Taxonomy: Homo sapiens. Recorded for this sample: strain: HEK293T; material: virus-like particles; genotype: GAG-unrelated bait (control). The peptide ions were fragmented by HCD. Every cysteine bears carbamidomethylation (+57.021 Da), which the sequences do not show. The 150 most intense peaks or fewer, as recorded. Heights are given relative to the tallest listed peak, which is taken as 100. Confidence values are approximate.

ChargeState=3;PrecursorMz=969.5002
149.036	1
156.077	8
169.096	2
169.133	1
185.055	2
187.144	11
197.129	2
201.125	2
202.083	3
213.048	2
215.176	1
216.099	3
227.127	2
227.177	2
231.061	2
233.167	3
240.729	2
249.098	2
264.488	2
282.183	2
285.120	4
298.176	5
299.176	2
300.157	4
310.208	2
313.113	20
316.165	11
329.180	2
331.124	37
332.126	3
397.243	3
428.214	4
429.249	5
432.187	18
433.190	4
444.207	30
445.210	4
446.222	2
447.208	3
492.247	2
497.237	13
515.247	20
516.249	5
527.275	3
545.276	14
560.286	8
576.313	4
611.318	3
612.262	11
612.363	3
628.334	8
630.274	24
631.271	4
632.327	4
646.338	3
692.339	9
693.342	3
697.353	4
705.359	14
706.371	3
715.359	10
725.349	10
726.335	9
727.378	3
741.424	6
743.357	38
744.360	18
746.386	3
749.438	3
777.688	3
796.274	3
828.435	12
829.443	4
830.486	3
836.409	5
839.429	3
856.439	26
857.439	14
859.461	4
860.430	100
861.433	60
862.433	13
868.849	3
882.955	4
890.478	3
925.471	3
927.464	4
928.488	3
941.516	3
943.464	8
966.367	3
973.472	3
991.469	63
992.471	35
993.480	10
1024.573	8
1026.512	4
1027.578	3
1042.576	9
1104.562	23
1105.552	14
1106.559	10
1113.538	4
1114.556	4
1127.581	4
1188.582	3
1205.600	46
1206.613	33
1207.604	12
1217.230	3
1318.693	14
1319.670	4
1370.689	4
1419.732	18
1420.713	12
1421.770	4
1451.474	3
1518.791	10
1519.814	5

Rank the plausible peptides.
DSQIADILSTSGTVVTITIMPAFIFEH
Chance of being right: 99%
Not ruled out: nothing close

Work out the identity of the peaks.
* 156.077 = y1+
* 169.096 = internal PA
* 185.055 = b2-H2O+
* 201.125 = internal LS
* 216.099 = internal SQ
* 227.177 = internal IL
* 285.120 = y2+
* 300.157 = internal IAD
* 313.113 = b3-H2O+
* 316.165 = internal PAF
* 329.180 = internal SQI
* 331.124 = b3+
* 332.126 = b3+ isotope
* 428.214 = internal QIAD
* 429.249 = internal PAFI
* 432.187 = y3+
* 433.190 = y3+ isotope
* 444.207 = b4+
* 445.210 = b4+ isotope
* 447.208 = internal MPAF
* 497.237 = b5-H2O+
* 515.247 = b5+
* 516.249 = b5+ isotope
* 545.276 = y4+
* 576.313 = internal PAFIF
* 612.262 = b6-H2O+
* 630.274 = b6+
* 692.339 = y5+
* 693.342 = y5+ isotope
* 705.359 = internal PAFIFE
* 715.359 = a7+
* 725.349 = b7-H2O+
* 726.335 = b7-NH3+
* 743.357 = b7+
* 744.360 = b7+ isotope
* 856.439 = b8+
* 857.439 = b8+ isotope
* 859.461 = y24+++
* 860.430 = y7+
* 861.433 = y7+ isotope
* 862.433 = y7+ 2nd isotope
* 925.471 = b9-H2O+
* 943.464 = b9+
* 991.469 = y8+
* 992.471 = y8+ isotope
* 993.480 = y8+ 2nd isotope
* 1026.512 = b10-H2O+
* 1104.562 = y9+
* 1113.538 = b11-H2O+
* 1188.582 = b12+
* 1205.600 = y10+
* 1206.613 = y10+ isotope
* 1318.693 = y11+
* 1370.689 = b14-H2O+
* 1419.732 = y12+
* 1518.791 = y13+